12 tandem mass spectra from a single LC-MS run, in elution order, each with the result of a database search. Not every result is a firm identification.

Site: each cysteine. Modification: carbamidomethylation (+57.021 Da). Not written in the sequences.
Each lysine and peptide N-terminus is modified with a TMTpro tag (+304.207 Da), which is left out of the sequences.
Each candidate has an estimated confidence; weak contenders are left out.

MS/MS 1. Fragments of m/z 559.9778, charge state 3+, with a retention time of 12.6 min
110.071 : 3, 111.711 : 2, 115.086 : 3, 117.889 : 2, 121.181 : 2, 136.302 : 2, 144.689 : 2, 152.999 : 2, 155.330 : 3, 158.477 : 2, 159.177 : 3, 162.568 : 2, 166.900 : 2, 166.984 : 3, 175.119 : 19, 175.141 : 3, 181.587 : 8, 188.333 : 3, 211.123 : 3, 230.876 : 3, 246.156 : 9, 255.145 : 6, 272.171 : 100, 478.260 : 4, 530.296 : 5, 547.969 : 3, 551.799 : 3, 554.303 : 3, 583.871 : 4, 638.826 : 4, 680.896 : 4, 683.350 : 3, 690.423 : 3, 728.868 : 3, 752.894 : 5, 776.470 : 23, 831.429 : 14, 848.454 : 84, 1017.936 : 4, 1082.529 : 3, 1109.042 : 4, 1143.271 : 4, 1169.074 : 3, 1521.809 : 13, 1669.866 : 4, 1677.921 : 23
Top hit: no peptide assigned
Observed mass: 1676.912 Da

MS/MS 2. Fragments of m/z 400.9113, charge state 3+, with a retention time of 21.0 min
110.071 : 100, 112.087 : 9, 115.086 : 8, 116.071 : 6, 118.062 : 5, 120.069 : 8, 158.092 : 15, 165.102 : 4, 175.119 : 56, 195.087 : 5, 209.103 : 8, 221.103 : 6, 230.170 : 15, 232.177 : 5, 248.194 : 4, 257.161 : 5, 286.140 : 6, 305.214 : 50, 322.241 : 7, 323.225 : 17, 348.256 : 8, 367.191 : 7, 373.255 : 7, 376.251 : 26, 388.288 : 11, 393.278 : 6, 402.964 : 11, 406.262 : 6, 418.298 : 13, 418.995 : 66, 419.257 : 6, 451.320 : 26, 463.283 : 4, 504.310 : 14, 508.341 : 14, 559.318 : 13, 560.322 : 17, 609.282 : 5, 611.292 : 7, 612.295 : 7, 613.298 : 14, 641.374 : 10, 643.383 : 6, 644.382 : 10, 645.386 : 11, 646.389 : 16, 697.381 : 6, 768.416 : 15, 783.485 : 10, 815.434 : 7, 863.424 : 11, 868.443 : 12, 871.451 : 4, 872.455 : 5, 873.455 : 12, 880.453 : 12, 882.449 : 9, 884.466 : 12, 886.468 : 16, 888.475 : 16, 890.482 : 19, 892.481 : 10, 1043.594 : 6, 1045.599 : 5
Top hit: none found
Observed mass: 1199.712 Da

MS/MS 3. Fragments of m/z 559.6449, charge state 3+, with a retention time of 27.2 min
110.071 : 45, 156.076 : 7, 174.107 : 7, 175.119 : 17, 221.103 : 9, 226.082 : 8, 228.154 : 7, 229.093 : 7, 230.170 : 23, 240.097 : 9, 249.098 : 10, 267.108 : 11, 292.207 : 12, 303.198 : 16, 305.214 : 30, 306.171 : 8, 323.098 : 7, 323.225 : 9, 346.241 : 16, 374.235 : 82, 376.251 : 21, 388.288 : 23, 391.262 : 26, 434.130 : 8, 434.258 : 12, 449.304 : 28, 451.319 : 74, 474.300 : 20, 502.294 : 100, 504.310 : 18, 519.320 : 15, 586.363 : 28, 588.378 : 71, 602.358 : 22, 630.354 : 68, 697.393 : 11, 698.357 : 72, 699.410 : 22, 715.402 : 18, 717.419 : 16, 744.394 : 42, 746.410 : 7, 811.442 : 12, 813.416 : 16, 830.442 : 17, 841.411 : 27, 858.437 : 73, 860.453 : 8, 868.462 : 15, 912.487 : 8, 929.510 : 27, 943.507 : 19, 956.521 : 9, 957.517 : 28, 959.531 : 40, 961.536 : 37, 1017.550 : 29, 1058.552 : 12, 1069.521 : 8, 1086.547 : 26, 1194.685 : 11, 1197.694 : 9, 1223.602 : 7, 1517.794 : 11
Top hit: unidentified
Observed mass: 1675.913 Da

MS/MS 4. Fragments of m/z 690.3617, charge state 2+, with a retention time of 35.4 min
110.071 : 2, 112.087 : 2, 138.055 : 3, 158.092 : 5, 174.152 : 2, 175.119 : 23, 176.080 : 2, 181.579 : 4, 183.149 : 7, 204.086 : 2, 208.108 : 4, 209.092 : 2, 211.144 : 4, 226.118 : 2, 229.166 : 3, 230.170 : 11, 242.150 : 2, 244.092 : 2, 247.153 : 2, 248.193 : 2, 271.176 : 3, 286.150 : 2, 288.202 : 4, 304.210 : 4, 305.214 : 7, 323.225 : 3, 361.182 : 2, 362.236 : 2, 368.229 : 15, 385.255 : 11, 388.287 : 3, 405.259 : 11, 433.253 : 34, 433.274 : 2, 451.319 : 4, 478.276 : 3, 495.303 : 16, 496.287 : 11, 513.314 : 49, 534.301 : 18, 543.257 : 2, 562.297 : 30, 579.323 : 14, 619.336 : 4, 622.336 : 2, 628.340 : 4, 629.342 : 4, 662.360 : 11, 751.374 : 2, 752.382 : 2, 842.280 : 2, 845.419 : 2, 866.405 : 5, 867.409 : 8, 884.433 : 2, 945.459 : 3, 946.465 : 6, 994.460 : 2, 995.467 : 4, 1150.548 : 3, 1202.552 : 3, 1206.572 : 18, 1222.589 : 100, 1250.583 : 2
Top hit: ETSEDQPIR with an M+1 precursor
Probability: 90%
Observed mass: 1378.709 Da (M+1 peak)
Matched peaks: 175.119 = y1 +R, 288.202 = y2 +I, 385.255 = y3 +P, 513.314 = y4 +Q, 628.340 = y5 +D, 945.459 = y8 +TSE, 622.336 = b3 +ETS, 751.374 = b4 +E, 866.405 = b5 +D, 994.460 = b6 +Q, 158.092 = y1-NH3, 271.176 = y2-NH3, 368.229 = y3-NH3, 495.303 = y4-H2O, 496.287 = y4-NH3, 112.087 = R-NH3 immonium, 305.214 = intact tag, 629.342 = y5 isotope, 752.382 = b4 isotope, 867.409 = b5 isotope, 946.465 = y8 isotope, 995.467 = b6 isotope

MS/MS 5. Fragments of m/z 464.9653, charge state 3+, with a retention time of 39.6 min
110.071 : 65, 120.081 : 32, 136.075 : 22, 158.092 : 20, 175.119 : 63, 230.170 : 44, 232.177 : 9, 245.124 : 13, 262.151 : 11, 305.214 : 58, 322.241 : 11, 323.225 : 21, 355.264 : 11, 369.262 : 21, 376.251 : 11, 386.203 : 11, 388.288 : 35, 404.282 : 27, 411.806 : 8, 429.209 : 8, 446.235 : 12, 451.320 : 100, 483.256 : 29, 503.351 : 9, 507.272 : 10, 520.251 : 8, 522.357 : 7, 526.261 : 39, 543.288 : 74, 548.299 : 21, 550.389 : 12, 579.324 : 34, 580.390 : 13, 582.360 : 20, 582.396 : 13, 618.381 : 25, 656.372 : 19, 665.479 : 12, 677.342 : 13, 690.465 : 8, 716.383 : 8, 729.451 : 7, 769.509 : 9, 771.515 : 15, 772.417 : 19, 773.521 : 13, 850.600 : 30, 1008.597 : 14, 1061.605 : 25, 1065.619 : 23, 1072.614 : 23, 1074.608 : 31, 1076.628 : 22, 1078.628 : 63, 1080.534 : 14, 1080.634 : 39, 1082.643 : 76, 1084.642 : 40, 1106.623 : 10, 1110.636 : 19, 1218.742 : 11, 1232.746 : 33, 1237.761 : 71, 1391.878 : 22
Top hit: KIPPSSR
Probability: 90%
Source protein: Protein sidekick-2 (Sdk2, Q6V4S5)
Protein's organism: Mus musculus
Observed mass: 1391.874 Da
Matched peaks: 175.119 = y1 +R, 262.151 = y2 +S, 446.235 = y4 +PS, 543.288 = y5 +P, 656.372 = y6 +I, 369.262 = b1 2+ +K, 850.600 = b2 +I, 158.092 = y1-NH3, 245.124 = y2-NH3, 429.209 = y4-NH3, 526.261 = y5-NH3, 305.214 = intact tag

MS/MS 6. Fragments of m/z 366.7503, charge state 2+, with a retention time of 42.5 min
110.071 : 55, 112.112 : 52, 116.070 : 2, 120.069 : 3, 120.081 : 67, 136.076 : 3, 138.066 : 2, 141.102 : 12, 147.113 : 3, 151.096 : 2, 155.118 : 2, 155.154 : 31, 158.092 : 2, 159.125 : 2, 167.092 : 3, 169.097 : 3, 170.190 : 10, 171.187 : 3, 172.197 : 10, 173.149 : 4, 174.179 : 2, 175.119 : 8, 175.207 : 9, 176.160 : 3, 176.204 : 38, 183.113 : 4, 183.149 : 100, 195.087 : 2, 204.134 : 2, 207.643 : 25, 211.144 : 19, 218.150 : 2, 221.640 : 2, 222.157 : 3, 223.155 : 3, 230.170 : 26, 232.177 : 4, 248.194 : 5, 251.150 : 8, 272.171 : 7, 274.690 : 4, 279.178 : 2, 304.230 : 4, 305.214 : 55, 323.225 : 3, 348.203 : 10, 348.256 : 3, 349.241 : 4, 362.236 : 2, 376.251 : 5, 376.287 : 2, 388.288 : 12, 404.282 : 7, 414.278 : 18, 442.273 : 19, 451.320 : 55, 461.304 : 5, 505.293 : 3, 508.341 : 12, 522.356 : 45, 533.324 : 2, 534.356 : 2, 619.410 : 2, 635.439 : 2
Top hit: no confident match
Observed mass: 731.486 Da

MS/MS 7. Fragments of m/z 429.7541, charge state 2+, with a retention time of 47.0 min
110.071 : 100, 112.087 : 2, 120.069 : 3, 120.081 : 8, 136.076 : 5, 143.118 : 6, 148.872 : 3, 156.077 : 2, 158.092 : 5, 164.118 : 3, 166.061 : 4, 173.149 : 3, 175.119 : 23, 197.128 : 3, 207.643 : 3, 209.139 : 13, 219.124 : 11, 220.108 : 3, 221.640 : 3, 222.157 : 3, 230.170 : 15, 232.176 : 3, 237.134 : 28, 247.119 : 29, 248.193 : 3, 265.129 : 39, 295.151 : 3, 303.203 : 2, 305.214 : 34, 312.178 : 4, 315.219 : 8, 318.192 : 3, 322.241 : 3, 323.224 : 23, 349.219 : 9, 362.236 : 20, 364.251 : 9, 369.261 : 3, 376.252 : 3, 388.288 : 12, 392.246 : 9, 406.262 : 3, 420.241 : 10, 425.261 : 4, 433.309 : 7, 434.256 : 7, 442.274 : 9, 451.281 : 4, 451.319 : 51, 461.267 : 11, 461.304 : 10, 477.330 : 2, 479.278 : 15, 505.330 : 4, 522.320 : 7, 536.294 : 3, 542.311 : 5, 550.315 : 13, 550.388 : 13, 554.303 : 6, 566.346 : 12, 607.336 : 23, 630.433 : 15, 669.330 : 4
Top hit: no peptide assigned
Observed mass: 857.494 Da

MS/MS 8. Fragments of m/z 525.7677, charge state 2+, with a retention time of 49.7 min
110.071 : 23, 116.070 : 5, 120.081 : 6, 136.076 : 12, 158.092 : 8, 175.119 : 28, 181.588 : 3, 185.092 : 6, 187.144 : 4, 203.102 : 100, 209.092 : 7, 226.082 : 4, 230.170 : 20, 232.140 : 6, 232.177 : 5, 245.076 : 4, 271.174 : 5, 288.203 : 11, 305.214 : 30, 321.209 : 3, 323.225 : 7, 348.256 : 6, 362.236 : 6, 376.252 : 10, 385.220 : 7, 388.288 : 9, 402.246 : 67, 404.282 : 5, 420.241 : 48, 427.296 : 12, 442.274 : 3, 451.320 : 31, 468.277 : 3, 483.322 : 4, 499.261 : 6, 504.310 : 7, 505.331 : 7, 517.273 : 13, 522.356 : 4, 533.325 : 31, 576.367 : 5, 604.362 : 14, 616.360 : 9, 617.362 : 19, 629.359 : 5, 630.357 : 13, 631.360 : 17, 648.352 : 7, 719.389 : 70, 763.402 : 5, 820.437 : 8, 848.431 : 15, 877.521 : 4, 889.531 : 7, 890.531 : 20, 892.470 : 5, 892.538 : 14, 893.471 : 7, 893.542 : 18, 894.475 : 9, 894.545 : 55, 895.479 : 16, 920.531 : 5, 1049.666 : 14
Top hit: DLADEPS
Probability: 50%
Observed mass: 1049.521 Da
Matched peaks: 203.102 = y2 +PS, 420.241 = b1 +D, 533.325 = b2 +L, 604.362 = b3 +A, 719.389 = b4 +D, 848.431 = b5 +E, 185.092 = y2-H2O, 505.331 = a2, 576.367 = a3, 820.437 = a5, 305.214 = intact tag

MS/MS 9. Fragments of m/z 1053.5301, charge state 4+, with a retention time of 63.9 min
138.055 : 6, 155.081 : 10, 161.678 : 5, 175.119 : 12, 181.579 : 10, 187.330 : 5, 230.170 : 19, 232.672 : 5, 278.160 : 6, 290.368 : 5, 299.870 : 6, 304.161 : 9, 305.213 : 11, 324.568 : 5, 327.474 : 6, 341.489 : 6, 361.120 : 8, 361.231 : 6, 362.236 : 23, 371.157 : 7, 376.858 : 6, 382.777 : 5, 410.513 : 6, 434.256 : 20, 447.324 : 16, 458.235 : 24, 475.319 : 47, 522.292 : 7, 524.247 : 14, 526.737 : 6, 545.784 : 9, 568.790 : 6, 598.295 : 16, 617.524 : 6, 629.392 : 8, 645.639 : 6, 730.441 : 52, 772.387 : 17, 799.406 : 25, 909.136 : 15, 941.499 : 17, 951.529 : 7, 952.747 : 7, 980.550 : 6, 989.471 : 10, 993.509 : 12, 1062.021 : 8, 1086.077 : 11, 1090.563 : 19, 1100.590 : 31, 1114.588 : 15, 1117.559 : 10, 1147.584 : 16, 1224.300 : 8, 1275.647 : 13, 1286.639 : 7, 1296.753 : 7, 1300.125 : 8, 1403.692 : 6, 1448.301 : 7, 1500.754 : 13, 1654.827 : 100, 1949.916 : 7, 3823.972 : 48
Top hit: no confident match
Observed mass: 4210.091 Da

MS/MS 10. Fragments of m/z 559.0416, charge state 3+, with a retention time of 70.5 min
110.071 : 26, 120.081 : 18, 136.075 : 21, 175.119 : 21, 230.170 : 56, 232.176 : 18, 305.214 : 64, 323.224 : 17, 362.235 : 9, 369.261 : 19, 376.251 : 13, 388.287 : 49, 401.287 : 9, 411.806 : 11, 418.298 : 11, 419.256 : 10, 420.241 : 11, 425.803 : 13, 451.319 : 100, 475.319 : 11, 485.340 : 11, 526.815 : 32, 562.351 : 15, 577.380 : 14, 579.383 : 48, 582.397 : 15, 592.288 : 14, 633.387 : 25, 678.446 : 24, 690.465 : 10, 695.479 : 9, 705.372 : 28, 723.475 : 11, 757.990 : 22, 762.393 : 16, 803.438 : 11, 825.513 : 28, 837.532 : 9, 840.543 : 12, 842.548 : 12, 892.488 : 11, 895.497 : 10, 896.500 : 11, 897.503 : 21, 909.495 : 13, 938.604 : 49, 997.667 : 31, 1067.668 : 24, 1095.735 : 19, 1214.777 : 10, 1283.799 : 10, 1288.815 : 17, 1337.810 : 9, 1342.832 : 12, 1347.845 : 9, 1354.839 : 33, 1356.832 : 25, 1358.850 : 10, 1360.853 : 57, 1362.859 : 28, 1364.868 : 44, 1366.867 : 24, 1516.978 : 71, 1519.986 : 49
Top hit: unassigned
Observed mass: 1674.103 Da

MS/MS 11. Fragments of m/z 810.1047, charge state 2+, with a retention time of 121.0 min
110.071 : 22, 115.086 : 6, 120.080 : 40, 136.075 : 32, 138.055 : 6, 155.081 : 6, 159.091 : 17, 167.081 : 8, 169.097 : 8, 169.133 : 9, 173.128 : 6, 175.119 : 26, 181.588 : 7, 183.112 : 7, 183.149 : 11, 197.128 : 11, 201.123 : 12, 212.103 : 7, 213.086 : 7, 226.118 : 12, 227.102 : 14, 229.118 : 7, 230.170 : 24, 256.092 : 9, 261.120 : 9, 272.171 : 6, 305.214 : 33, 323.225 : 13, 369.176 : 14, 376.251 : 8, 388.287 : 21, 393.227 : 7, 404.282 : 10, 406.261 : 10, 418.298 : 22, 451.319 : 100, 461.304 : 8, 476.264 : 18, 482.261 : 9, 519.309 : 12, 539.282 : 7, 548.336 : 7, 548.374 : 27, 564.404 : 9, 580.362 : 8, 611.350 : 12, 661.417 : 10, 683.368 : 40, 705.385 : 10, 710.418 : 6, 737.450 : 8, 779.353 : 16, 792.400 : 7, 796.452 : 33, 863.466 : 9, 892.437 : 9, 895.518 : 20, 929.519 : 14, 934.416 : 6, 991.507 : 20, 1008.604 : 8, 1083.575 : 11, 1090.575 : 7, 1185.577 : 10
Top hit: unknown
Observed mass: 1618.195 Da

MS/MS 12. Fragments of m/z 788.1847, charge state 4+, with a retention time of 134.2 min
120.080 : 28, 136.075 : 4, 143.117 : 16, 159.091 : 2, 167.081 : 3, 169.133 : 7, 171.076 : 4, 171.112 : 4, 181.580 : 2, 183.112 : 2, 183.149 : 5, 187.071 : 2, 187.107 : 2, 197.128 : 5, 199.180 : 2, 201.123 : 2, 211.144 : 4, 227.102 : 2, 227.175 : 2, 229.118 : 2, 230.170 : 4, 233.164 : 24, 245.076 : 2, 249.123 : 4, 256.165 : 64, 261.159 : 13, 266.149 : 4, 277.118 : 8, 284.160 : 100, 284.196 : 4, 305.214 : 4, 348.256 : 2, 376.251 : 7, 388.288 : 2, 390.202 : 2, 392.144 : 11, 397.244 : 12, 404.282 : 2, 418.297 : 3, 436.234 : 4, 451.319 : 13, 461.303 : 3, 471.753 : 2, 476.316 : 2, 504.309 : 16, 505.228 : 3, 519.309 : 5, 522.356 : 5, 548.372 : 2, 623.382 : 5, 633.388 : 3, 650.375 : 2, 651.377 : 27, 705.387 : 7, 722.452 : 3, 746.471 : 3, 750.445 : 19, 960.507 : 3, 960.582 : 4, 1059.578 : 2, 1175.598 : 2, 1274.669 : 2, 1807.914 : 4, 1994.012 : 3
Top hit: none found
Observed mass: 3148.710 Da

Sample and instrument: This sample is of Mus musculus origin. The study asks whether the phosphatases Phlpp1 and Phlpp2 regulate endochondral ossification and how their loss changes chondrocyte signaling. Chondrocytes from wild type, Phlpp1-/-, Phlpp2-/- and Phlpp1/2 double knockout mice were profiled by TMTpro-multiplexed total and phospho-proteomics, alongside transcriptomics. Sample details: material: chondrocytes; extract: total protein (unenriched); fraction: 04. Digestion enzyme: trypsin. Which instrument? Orbitrap Fusion Lumos.